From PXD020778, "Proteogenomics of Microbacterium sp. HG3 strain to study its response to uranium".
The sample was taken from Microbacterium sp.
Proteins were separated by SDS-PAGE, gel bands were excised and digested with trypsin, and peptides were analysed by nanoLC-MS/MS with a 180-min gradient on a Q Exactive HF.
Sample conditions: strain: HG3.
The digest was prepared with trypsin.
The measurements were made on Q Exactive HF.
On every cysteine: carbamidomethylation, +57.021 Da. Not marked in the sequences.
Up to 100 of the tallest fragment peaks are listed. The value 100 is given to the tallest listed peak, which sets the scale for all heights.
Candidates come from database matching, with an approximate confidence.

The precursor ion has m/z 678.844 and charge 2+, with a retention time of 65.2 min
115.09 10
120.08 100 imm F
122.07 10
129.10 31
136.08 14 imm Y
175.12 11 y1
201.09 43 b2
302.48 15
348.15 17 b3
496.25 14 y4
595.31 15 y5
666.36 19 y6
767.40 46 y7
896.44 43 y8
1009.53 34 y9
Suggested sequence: EAFLETAVYSAR
Probability: 99%
PTMs: none
Chemical formula: C61H93N15O20
Explained intensity: 84%
Backbone bonds with an ion: 8 of 11
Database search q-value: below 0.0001
Residues the ladder does not order: E1-A2, Y9-A11